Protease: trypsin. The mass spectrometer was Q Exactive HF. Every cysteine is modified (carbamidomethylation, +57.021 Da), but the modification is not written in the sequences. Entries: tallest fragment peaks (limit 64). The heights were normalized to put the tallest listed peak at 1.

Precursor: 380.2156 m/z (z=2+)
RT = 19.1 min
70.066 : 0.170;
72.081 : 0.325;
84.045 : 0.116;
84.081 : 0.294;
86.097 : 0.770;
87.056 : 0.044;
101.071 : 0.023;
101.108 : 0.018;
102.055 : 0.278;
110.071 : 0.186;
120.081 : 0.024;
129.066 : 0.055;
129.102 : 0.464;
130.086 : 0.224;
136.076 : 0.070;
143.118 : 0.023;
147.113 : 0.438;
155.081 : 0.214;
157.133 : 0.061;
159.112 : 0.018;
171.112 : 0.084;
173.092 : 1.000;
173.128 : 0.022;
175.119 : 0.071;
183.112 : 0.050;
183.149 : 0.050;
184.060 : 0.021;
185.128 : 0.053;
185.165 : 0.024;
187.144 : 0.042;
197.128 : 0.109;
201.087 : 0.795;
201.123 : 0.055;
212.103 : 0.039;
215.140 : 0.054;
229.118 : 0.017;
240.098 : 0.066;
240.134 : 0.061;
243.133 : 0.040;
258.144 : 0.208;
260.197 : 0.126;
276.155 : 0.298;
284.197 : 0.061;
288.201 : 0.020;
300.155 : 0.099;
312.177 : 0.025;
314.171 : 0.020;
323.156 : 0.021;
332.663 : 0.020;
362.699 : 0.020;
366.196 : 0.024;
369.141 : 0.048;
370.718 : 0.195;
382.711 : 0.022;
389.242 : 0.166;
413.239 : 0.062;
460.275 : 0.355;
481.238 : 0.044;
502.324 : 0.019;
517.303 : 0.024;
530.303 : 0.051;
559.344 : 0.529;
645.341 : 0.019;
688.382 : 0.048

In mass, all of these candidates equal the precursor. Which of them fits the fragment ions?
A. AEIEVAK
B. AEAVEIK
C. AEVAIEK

Choice C (AEVAIEK). Per candidate, the matched b and y ions number 5 for A, 6 for B and 8 for C.

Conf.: very strong, 99%
Ion assignments:
- immonium V, 72.081
- immonium E-18, 84.045
- immonium K-17, 84.081
- immonium L/I, 86.097
- immonium K, 101.108
- immonium E, 102.055
- y(1)-18, 129.102
- y(1)-17, 130.086
- internal VA-28, 143.118
- y(1), 147.113
- internal AI-28, 157.133
- internal VA, 171.112
- a(2), 173.092
- internal AI, 185.128
- b(2), 201.087
- internal EV-28, 201.123
- internal IE-28, 215.140
- internal EV, 229.118
- internal IE, 243.133
- y(2)-18, 258.144
- y(2), 276.155
- internal VAI, 284.197
- b(3), 300.155
- internal AIE, 314.171
- y(3), 389.242
- internal EVAI, 413.239
- y(4), 460.275
- y(5), 559.344
- y(6), 688.382